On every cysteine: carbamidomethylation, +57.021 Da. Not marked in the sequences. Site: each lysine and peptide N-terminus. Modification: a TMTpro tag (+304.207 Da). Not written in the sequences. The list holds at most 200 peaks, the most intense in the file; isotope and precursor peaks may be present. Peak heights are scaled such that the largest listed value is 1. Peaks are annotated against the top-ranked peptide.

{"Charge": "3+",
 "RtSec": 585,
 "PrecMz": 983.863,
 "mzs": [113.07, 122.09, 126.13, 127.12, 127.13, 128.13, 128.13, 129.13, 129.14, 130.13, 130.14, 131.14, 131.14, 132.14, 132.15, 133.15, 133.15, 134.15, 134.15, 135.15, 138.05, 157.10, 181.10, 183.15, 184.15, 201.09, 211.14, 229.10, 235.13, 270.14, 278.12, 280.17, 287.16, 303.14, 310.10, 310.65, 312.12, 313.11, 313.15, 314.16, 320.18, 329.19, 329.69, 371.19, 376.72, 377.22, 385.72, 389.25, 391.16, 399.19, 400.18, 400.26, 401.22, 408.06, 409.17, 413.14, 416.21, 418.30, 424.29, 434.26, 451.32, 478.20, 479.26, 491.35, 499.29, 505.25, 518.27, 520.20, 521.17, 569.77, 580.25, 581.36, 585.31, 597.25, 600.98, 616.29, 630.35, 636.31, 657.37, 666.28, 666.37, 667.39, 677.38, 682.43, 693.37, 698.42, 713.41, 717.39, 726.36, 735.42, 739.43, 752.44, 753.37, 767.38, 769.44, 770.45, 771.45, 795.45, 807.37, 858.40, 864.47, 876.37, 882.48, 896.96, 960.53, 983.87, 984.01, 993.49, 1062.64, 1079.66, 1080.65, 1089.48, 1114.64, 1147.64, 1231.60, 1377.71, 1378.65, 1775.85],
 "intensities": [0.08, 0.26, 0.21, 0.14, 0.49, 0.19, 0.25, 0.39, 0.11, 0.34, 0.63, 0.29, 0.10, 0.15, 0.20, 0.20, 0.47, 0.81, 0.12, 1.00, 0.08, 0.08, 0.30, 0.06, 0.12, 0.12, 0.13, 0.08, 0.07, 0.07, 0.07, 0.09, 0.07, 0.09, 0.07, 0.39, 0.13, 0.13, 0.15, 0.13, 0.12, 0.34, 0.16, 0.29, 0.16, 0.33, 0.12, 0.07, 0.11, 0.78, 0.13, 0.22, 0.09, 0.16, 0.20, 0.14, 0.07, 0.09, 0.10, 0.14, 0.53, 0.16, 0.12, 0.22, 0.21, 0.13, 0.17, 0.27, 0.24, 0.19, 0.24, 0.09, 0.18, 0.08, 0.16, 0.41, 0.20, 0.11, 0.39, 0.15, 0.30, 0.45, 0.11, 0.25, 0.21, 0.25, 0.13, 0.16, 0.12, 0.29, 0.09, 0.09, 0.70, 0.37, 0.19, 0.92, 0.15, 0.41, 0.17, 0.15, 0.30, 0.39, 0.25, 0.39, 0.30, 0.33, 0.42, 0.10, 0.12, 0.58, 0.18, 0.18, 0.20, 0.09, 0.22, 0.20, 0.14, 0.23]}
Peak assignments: 126.13 (tag reporter); 127.12 (tag reporter); 127.13 (tag reporter); 128.13 (tag reporter); 128.13 (tag reporter); 129.13 (tag reporter); 129.14 (tag reporter); 130.13 (tag reporter); 130.14 (tag reporter); 131.14 (tag reporter); 131.14 (tag reporter); 132.14 (tag reporter); 132.15 (tag reporter); 133.15 (tag reporter); 133.15 (tag reporter); 134.15 (tag reporter); 134.15 (tag reporter); 135.15 (tag reporter); 270.14 (int(PTA)); 320.18 (b4-H2O 2+); 329.19 (b4 2+); 329.69 (b4 2+ iso1); 376.72 (b5-H2O 2+); 385.72 (b5 2+); 391.16 (int(FQD)); 399.19 (int(PTAE)); 434.26 (b6 2+); 451.32 (y1); 499.29 (b2); 657.37 (b4); 667.39 (y3); 739.43 (b12 2+); 752.44 (b5-H2O); 770.45 (b5); 771.45 (b5 iso1); 795.45 (y5); 864.47 (y6-H2O); 882.48 (y6); 983.87 (precursor 3+); 1079.66 (b8); 1080.65 (b8 iso1)
Candidates:
1. HGGTIPIVPTAEFQDSISGASEK (90%)
Formula: C118[13C]14H211N29[15N]4O42
Calculated monoisotopic mass: 2948.5740 Da
Explained intensity: 48%
Cleavages seen: 10 of 22
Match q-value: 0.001
From protein: Glutamate dehydrogenase 2, mitochondrial (GLUD2, P49448)
Species: Homo sapiens
Precursor neutral mass: 2948.567 Da
Order not shown by the fragments: H1-G2, G3-T4, I7-V8, P9-E12, F13-I17, G19-A20, S21-E22

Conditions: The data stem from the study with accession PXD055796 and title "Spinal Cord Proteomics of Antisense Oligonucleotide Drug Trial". The sample comes from Homo sapiens. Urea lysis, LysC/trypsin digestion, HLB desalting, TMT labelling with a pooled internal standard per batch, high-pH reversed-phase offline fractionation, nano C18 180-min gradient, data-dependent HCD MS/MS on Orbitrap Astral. Conditions of this sample: run type: fraction series; material: spinal cord tissue; extract: high-pH reversed-phase peptide fraction; fraction: 86. The peptides come from proteins digested with trypsin. Fragmentation: HCD; instrument: Orbitrap Astral.